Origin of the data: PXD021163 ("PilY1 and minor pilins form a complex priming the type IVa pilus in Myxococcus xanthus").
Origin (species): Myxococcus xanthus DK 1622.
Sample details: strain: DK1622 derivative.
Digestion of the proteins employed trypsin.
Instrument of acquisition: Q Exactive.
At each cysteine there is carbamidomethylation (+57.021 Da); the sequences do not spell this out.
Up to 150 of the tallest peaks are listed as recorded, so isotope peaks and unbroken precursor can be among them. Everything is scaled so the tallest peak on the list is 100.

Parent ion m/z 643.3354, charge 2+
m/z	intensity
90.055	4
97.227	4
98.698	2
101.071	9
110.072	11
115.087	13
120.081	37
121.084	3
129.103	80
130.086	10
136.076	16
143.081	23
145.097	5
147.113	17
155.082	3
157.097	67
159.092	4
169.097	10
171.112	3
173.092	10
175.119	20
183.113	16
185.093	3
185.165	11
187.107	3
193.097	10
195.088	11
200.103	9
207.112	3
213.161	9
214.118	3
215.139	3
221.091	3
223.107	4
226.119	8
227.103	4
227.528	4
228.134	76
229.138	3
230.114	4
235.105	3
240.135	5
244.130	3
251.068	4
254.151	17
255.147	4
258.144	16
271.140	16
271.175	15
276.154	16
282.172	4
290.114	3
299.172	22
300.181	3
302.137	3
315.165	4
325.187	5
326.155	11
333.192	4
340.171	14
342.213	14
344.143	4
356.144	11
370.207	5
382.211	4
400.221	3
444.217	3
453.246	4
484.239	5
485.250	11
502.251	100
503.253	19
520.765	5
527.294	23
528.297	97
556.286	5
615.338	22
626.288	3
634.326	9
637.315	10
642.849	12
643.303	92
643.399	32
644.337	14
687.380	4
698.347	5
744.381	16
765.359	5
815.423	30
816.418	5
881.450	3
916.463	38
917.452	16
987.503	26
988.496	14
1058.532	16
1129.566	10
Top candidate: GVAAATAELPEEK
Match probability: 0.99
Modified residues: none; Elemental formula: C55H92N14O21; Bonds covered: 10 of 12; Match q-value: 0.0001; From protein: Isoquinoline 1-oxidoreductase, beta subunit (iorB, Q1D2Y3); Species: Myxococcus xanthus; Stretches of unproven order: G1-V2, P10-E11
What each peak is: internal AA-CO = 115.087 | a2 = 129.103 | y1-NH3 = 130.086 | internal AA = 143.081 | internal AT-CO = 145.097 | y1 = 147.113 | internal AT-H2O = 155.082 | b2 = 157.097 | internal VA = 171.112 | internal AT = 173.092 | internal AAA = 214.118 | internal AAT-H2O = 226.119 | internal PE = 227.103 | b3 = 228.134 | b3 13C = 229.138 | internal AAT = 244.130 | y2-H2O = 258.144 | a4 = 271.175 | y2 = 276.154 | b4 = 299.172 | internal TAE = 302.137 | internal AAAT = 315.165 | a5 = 342.213 | internal PEE = 356.144 | b5 = 370.207 | b6-H2O = 453.246 | y4-H2O = 484.239 | y9-H2O++ = 485.250 | y4 = 502.251 | y4 13C = 503.253 | y10-H2O++ = 520.765 | y11-H2O++ = 556.286 | y5 = 615.338 | precursor-H2O++ = 634.326 | y6 = 744.381 | y7 = 815.423 | y8 = 916.463 | y9 = 987.503 | y10 = 1058.532 | y11 = 1129.566